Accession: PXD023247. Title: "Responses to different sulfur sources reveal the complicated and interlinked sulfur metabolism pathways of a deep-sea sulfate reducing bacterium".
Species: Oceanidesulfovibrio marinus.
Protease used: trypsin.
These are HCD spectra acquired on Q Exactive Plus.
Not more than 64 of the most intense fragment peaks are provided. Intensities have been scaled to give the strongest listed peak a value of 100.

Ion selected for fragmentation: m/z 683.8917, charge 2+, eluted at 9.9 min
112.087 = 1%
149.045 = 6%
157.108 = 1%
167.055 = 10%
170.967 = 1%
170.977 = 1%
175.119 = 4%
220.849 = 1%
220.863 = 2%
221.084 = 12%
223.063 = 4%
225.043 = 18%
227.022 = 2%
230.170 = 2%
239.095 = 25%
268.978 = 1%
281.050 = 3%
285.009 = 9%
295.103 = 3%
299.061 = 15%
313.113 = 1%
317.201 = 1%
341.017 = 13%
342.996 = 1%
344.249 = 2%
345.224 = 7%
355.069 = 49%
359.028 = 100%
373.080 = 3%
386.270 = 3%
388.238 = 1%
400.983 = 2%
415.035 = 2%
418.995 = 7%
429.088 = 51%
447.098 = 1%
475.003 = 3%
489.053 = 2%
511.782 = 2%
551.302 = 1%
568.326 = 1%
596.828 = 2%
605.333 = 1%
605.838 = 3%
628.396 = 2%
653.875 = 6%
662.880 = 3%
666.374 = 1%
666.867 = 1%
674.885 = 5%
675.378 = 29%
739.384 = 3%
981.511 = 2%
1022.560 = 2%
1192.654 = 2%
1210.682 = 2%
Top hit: [+229.1629]-RIEAHGELGR - high
Modified residues: a TMT 6/10/11-plex tag on the N-terminus; Calculated mass: 1365.7680 Da; Share of listed intensity explained: 16%; Bond coverage: 5 of 9; Protein: Ferrous iron transport protein A (DQK91_19655, A0A6P1ZES1); Position in protein: 21-30; Protein's organism: Oceanidesulfovibrio marinus; Observed mass: 1365.769 Da; Residues whose order the peaks leave open: I2-E3, A4-E7
Fragment ions: 112.087 -> imm. R-17, 157.108 -> y1-18, 175.119 -> y1, 230.170 -> intact tag, 345.224 -> y3, 386.270 -> b1, 511.782 -> b7^2, 568.326 -> b8^2, 596.828 -> b9^2, 628.396 -> b3, 674.885 -> parent-18^2, 675.378 -> parent-17^2, 739.384 -> y7, 981.511 -> y9, 1022.560 -> b7, 1192.654 -> b9